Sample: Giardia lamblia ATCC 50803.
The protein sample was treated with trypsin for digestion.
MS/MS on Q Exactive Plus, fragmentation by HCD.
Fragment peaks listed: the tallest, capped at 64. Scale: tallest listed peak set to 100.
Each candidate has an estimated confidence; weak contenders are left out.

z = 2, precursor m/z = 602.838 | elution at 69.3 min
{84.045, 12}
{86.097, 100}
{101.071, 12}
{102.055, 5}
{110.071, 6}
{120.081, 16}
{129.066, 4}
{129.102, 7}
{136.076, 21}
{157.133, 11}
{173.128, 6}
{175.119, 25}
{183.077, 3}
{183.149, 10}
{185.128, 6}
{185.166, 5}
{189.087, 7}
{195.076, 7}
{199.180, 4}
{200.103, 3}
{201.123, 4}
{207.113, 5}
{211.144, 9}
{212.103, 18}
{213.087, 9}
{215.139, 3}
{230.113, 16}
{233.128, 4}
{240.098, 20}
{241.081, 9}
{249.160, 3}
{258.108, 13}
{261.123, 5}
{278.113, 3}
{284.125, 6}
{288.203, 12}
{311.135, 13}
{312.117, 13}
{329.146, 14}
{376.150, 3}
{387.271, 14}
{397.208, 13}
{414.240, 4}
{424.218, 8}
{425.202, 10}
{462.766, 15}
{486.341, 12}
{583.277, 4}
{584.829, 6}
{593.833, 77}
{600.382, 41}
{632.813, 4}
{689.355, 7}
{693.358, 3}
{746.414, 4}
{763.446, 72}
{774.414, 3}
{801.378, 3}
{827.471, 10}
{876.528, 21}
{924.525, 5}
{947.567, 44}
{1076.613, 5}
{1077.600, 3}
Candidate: QEALYNVVLR (firm, 99%)
Cleavages seen: 9 of 9 | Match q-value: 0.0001
Identified fragments: immonium E-H2O (84.045), immonium L/I (86.097), a(1) (101.071), immonium E (102.055), immonium Y (136.076), int(AL-CO) (157.133), y(1) (175.119), int(AL) (185.128), a(2) (230.113), b(2)-H2O (240.098), b(2)-NH3 (241.081), b(2) (258.108), int(YN) (278.113), y(2) (288.203), b(3)-H2O (311.135), b(3)-NH3 (312.117), b(3) (329.146), y(3) (387.271), b(4)-H2O (424.218), b(4)-NH3 (425.202), y(4) (486.341), precursor-H2O++ (593.833), y(5) (600.382), y(6)-NH3 (746.414), y(6) (763.446), b(7)-NH3 (801.378), y(7) (876.528), y(8) (947.567), y(9) (1076.613)